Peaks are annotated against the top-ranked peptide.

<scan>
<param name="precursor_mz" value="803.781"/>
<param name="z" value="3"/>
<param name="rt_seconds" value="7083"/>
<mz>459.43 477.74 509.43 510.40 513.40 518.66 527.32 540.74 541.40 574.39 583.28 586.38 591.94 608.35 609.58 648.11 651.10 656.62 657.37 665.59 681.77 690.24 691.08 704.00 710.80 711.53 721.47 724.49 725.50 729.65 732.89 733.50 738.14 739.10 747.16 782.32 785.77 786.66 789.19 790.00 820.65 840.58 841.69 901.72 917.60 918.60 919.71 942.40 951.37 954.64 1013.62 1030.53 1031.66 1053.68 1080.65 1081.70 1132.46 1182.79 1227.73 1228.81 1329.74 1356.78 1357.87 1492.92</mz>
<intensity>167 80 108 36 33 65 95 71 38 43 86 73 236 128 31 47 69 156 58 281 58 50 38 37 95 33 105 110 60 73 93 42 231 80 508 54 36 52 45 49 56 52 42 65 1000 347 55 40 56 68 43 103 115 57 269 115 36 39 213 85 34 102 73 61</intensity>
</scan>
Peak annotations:
ion	m/z
y5	509.43
y6 +V	608.35
y7 +L	721.47
y8 +V	820.65
y9 +P	917.60
y9^2	459.43
y10 +Y	1080.65
y11 +F	1227.73
y12 +E	1356.78
b8	840.58
b9 +N	954.64
b9^2	477.74
b10 +V	1053.68
b10^2	527.32
b11 +E	1182.79
b11^2	591.94
b12 +F	1329.74
b12^2	665.59
b13 +Y	1492.92
b13^2	747.16
b16^2 +PVL	901.72
b12-H2O^2	656.62
b13-H2O^2	738.14
b11-H2O^2 or b11-NH3^2	583.28
y5 iso1	510.40
y9 iso1	918.60
y10 iso1	1081.70
y11 iso1	1228.81
y12 iso1	1357.87
Plausible peptides:
* (carb)-AGIRKGTLNVEFYPVLVGSAFK, low, 55%
* AGIRK(carb)GTLNVEFYPVLVGSAFK, very low, 15%
* other, very low, 30%
Precursor neutral mass: 2408.321 Da

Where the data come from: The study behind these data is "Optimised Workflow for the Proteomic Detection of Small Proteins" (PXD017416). Material from Bacillus subtilis subsp. subtilis str. 168 was analysed. Conditions of this sample: strain: 168 trp+; material: cells; extract: Lys-C digest; method: LTQ Orbitrap Elite, CID. The spectra were recorded with CID fragmentation. Expect fragment mass errors of up to 0.5 m/z.